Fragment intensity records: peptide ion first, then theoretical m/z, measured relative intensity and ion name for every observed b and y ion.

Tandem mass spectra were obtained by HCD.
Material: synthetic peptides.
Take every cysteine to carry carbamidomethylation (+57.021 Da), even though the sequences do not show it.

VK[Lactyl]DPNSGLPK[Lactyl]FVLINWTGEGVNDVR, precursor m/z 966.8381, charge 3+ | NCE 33
175.12 23 y1+
274.19 100 y2+
300.19 22 b2+
389.21 6 y3+
415.22 34 b3+
490.76 2 b9++
503.26 16 y4+
590.81 12 b10++
602.33 5 y5+
626.31 4 b5+
659.35 43 y6+
664.35 11 b11++
713.35 6 b6+
713.88 4 b12++
770.37 11 b7+
788.39 8 y7+
845.41 76 y8+
883.45 97 b8+
946.46 76 y9+
980.50 3 b9+
1132.54 46 y10+
1180.62 19 b10+
1246.58 89 y11+
1327.69 8 b11+
1359.67 42 y12+
1426.76 6 b12+
1472.75 28 y13+
1571.82 9 y14+
1718.89 8 y15+

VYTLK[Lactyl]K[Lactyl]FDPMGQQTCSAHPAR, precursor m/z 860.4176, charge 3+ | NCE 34
175.12 30 y1+
240.64 2 y4++
246.16 3 y2+
263.14 31 b2+
343.21 100 y3+
364.19 46 b3+
477.27 2 b4+
480.27 26 y4+
551.30 12 y5+
638.34 18 y6+
677.39 5 b5+
1139.60 2 b8+
1212.55 12 y11+

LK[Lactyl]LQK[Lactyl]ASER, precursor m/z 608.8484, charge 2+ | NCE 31
175.12 29 y1+
304.16 3 y2+
314.21 68 b2+
331.68 1 y5++
391.19 14 y3+
395.71 1 y6++
413.76 1 b6++
427.29 16 b3+
452.25 7 y7++
462.23 24 y4+
552.31 9 y8++
555.35 2 b4+
662.35 22 y5+
755.47 3 b5+
790.41 42 y6+
903.49 100 y7+
1103.61 7 y8+

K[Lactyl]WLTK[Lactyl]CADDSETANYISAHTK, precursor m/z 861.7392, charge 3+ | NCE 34
147.11 92 y1+
248.16 35 y2+
385.22 55 y3+
387.20 100 b2+
500.29 69 b3+
543.29 100 y5+
656.37 87 y6+
933.48 59 y8+
1004.52 50 y9+
1032.52 54 b7+
1105.56 82 y10+

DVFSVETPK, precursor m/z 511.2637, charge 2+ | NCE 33
147.11 29 y1+
215.10 51 b2+
244.17 89 y2+
345.21 30 y3+
404.22 3 y7++
449.20 3 b4+
474.26 16 y4+
573.32 34 y5+
660.36 82 y6+
807.42 100 y7+

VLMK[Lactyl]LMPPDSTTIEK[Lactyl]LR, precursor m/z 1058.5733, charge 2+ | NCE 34
175.12 16 y1+
213.16 6 b2+
288.20 4 y2+
344.20 7 b3+
488.32 3 y3+
544.32 12 b4+
657.40 6 b5+
664.86 18 y11++
1019.57 13 y8+
1134.60 4 y9+
1231.65 8 y10+
1328.71 100 y11+
1459.75 21 y12+
1572.83 7 y13+